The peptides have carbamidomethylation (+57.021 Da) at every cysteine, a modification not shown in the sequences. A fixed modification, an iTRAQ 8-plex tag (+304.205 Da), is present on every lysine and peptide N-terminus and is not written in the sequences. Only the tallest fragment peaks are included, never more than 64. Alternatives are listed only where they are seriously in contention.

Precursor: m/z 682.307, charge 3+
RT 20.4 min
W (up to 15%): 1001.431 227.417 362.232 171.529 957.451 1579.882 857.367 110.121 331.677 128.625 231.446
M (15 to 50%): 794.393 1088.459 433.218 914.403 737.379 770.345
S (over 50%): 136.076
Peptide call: GSSSGGGYSSGSSSYGSGGR (fairly high, 90%)
Modified residues: only the fixed ones
Elemental formula: C74[13C]7H125N26[15N]O35
Bond coverage: 9 of 19
Protein match: Keratin, type II cytoskeletal 2 epidermal (KRT2, P35908)
Location: 525-544
Protein's organism: Homo sapiens
Residues the ladder does not order: S2-G6, S13-Y15, G16-R20
Peak annotations: y5 = 433.22; y8 = 770.35; y9 = 857.37; y10 = 914.40; y11 = 1001.43; y12 = 1088.46; b1 = 362.23; b6 = 737.38; b7 = 794.39; b8 = 957.45; imm(Y) = 136.08

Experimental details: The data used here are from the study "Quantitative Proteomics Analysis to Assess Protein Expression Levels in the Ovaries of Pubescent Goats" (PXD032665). Organism(s): Capra hircus. Sample details: strain: Anhui white goat; material: ovary; itraq mix: prepubertal and pubertal ovaries. Cleavage enzyme: trypsin. Source instrument: Q Exactive HF.